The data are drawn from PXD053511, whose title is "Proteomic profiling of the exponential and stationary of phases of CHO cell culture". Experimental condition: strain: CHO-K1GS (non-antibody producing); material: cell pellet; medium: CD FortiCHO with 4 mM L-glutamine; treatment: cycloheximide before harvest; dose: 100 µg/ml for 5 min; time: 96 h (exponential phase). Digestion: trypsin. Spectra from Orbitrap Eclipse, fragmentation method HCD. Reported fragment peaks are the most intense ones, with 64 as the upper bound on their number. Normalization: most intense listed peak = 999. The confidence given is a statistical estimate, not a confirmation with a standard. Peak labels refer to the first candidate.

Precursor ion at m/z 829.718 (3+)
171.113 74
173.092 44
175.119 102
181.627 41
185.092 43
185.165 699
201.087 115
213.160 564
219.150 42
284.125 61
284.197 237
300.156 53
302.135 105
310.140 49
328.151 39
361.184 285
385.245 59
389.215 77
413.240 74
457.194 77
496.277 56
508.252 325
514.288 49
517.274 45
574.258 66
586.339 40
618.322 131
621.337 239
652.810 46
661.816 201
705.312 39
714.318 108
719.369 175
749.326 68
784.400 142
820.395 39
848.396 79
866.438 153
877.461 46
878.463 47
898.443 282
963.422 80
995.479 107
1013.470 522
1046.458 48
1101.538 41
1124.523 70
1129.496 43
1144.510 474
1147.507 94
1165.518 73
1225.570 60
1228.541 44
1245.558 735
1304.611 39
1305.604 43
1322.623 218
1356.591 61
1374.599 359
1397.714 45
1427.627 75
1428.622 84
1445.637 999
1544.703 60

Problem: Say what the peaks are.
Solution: 389.215 y3, 517.274 y4, 618.322 y5, 719.369 y6, 866.438 y7, 995.479 y8, 1124.523 y9, 1225.570 y10, 1322.623 y11, 661.816 y11++, 185.092 b2, 749.326 b7, 848.396 b8, 963.422 b9, 1165.518 b11, 1304.611 y11-H2O, 1305.604 y11-NH3, 652.810 y11-H2O++, 1046.458 b10-H2O, 1147.507 b11-H2O, 820.395 a8

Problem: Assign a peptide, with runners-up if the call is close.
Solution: SPSWSGFVDTTPTEEFTTQNQK - 99%
Probable co-eluting peptide: IVAETMDNYLFGER, charge 2, m/z 829.40; its peaks: 175.119 y1, 213.160 b2, 284.197 b3, 361.184 y3, 413.240 b4, 508.252 y4, 514.288 b5, 621.337 y5, 784.400 y6, 898.443 y7, 1013.470 y8, 1144.510 y9, 1245.558 y10, 1374.599 y11, 1445.637 y12, 1544.703 y13